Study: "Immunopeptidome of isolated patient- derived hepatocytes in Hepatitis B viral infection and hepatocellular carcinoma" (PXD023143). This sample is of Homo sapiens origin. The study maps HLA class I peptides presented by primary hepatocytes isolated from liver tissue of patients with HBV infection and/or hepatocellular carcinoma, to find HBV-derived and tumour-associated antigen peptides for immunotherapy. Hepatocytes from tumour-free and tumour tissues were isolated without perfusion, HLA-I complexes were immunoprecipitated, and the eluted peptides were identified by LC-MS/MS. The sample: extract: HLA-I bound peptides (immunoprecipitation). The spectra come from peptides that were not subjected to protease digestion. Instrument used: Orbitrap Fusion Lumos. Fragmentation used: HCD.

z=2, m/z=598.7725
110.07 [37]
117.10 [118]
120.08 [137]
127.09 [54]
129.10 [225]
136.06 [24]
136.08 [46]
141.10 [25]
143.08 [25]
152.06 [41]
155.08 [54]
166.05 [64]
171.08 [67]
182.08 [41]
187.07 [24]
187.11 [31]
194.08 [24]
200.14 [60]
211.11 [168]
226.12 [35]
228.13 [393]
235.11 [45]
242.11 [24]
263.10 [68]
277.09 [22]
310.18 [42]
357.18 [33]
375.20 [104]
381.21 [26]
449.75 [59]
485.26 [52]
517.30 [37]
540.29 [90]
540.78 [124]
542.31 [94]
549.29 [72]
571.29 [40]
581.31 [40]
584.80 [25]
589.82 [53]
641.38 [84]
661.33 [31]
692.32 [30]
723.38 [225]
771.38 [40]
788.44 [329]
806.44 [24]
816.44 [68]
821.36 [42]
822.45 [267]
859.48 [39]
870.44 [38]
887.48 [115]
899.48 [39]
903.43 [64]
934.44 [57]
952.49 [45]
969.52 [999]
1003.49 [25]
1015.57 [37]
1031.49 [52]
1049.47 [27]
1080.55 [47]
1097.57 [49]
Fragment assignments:
120.08: imm F
263.10: b2
903.43: b7
166.05: y1
934.44: y7
1031.49: b8
235.11: a2
821.36: y6
771.38: b6-H2O
870.44: y7-CH4SO
661.33: b5
692.32: y5
1049.47: y8
1003.49: a8
277.09: y2-NH3
Rank 1: FDLERQNQM[Oxidation], probability 90%
Modified residues: oxidation on M9; Matched intensity: 13%; Backbone bonds with an ion: 7 of 8; Protein match: Nck-associated protein 5-like (NCKAP5L, Q9HCH0); Protein positions: 91-99; Protein's organism: Homo sapiens; Measured neutral mass: 1195.530 Da